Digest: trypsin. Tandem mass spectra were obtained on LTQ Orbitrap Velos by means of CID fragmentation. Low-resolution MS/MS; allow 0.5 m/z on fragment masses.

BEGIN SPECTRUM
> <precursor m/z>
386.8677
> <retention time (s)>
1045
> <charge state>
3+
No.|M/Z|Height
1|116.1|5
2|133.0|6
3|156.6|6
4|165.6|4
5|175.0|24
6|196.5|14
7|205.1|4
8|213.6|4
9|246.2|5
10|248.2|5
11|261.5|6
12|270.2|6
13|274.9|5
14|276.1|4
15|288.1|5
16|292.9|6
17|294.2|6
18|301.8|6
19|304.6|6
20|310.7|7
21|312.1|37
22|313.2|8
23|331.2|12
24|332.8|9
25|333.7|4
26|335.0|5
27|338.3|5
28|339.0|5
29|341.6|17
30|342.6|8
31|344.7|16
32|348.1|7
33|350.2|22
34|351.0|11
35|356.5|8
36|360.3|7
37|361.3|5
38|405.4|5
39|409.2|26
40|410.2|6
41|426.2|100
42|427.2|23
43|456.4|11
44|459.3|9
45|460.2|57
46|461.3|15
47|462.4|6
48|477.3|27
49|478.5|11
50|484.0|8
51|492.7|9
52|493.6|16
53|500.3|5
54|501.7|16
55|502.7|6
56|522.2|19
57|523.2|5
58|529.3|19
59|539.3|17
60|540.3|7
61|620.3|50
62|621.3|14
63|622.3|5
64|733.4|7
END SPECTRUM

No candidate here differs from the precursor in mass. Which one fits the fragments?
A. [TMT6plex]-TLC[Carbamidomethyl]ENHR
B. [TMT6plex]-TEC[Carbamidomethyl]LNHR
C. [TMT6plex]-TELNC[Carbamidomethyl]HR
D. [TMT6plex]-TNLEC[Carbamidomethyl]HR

Pick B, [TMT6plex]-TEC[Carbamidomethyl]LNHR. A count of matched b and y ions gives 8 for A, 13 for B, 7 for C and 5 for D.

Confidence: 99%
Assignments:
y3: 426.2
b2: 460.2
b3: 620.3
y2: 312.1
y3-NH3: 409.2
y1: 175.0
y3 M+1: 427.2
y5++: 350.2
y4: 539.3
b2 M+1: 461.3
b3 M+1: 621.3
b1: 331.2
b6++: 492.7
b4: 733.4
y4 M+1: 540.3
y2-H2O: 294.2
y4++: 270.2
y3-NH3 M+1: 410.2